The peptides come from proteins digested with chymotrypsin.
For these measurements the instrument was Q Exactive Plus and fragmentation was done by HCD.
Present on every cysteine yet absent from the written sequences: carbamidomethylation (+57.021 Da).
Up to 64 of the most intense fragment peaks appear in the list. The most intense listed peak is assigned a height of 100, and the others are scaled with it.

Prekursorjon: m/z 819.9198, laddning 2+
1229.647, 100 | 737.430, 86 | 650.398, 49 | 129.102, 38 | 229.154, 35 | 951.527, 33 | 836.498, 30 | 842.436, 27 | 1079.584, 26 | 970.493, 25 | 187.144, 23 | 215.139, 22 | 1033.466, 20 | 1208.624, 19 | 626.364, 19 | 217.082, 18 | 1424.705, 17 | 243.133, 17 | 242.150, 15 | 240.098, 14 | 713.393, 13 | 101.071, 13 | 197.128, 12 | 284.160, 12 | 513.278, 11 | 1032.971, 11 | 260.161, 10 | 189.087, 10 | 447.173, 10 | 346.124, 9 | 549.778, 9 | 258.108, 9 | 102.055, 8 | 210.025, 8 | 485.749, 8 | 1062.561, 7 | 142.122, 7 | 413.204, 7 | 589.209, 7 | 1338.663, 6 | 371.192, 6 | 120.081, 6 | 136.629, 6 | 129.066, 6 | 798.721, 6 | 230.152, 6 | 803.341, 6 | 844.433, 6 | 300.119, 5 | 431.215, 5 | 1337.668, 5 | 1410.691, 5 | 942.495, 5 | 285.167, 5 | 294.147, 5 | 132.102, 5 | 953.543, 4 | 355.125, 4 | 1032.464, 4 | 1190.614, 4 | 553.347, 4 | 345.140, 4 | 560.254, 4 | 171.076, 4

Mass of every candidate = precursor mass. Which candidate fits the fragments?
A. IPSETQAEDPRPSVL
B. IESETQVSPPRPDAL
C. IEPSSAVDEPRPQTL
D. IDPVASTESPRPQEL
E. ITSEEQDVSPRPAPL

E

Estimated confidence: 99%
Annotated peaks: y7 = 737.430, y6 = 650.398, y2 = 229.154, y9 = 951.527, y8 = 836.498, y10 = 1079.584, a2 = 187.144, b2 = 215.139, y11 = 1208.624, SE internal = 217.082, y13 = 1424.705, EQ-H2O internal = 240.098, Q immonium = 101.071, b2-H2O = 197.128, b3-H2O = 284.160, TS internal = 189.087, TSEE internal = 447.173, SEE internal = 346.124, EQ internal = 258.108, E immonium = 102.055, y10-NH3 = 1062.561, b4-H2O = 413.204, y12 13C = 1338.663, b7 = 803.341, b4 = 431.215, y12 = 1337.668, b13 = 1410.691, y1 = 132.102, y11-H2O = 1190.614, y5 = 553.347, b5 = 560.254, TS-H2O internal = 171.076